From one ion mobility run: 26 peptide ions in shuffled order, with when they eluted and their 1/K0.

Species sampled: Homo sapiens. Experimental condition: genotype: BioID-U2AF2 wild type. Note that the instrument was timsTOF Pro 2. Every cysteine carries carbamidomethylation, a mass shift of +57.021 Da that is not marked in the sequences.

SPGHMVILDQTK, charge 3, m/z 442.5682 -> 1/K0 0.762, RT 43.2 min
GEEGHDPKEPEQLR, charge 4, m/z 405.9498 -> 1/K0 0.757, RT 27.2 min
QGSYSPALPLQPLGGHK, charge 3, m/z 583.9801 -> 1/K0 0.931, RT 62.6 min
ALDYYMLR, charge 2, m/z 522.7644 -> 1/K0 0.896, RT 64.0 min
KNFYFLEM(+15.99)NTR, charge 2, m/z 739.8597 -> 1/K0 1.039, RT 55.2 min
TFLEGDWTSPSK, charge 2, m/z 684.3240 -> 1/K0 0.971, RT 64.8 min
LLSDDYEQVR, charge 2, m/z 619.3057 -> 1/K0 0.966, RT 50.9 min
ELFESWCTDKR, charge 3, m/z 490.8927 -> 1/K0 0.798, RT 55.9 min
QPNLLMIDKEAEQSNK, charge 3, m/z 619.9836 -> 1/K0 0.930, RT 57.1 min
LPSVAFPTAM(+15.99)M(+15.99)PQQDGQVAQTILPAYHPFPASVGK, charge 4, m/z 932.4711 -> 1/K0 1.068, RT 88.5 min
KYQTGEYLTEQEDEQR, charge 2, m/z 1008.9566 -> 1/K0 1.156, RT 39.3 min
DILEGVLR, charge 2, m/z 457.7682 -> 1/K0 0.831, RT 72.1 min
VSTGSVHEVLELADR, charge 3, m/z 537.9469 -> 1/K0 0.824, RT 62.8 min
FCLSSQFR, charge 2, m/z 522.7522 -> 1/K0 0.879, RT 57.3 min
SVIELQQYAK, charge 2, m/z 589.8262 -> 1/K0 0.950, RT 57.1 min
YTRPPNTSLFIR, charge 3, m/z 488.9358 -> 1/K0 0.843, RT 54.4 min
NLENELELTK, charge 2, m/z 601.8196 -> 1/K0 0.963, RT 59.6 min
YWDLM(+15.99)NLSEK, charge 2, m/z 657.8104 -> 1/K0 0.988, RT 66.3 min
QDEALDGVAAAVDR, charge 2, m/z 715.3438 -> 1/K0 1.023, RT 60.6 min
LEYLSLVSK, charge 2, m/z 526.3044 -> 1/K0 0.891, RT 67.3 min
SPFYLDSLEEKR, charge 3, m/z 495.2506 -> 1/K0 0.798, RT 61.4 min
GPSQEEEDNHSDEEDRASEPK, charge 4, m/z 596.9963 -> 1/K0 0.851, RT 22.2 min
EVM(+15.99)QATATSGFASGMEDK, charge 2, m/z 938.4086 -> 1/K0 1.152, RT 51.1 min
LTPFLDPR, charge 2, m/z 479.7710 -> 1/K0 0.851, RT 61.5 min
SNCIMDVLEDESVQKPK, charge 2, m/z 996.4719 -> 1/K0 1.270, RT 69.5 min
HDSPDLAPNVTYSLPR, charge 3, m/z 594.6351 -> 1/K0 0.945, RT 62.1 min